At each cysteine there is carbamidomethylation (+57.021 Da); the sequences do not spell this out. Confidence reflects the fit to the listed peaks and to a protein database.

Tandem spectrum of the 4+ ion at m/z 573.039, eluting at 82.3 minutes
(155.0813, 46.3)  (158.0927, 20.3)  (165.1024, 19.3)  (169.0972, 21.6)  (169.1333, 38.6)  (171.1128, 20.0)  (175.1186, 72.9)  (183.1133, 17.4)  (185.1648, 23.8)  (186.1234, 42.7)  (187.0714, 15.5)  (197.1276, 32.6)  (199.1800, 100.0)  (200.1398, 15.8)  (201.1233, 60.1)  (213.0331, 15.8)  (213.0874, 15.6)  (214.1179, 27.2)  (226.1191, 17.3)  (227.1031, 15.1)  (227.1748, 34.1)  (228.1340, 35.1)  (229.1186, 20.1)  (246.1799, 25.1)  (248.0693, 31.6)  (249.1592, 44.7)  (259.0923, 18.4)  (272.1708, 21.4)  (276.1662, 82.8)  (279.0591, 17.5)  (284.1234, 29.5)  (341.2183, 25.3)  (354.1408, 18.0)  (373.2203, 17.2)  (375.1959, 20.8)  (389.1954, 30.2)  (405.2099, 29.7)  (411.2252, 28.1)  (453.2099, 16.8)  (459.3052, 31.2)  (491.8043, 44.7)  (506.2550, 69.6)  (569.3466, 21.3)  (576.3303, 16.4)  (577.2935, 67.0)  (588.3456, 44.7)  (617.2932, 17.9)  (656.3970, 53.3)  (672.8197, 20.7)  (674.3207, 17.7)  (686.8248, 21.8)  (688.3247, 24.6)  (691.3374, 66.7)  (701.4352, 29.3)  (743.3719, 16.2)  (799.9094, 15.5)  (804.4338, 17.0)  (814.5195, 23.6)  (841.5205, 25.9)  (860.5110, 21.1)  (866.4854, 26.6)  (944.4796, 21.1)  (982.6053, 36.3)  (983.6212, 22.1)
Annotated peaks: 175.12 [y1], 276.17 [y2], 405.21 [y3], 506.26 [y4], 577.29 [y5], 691.34 [y6], 944.48 [y9], 617.29 [y17+++], 688.32 [y19+++], 227.17 [b2], 341.22 [b3], 799.91 [b15++], 158.09 [y1-NH3], 199.18 [a2]
First choice: ILNVIGEPVDEKGPVNATETR + a calcium ion in place of two protons (+37.947 Da) (site open) (good)
Neutral mass: 2288.127 Da

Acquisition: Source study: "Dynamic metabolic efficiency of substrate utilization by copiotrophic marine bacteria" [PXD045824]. The study covers Alteromonas macleodii and Ruegeria pomeroyi DSS-3. Sample details: strain: DSS-3; material: cells; medium: acetate. Proteins were digested with trypsin. These spectra were measured on Orbitrap Fusion.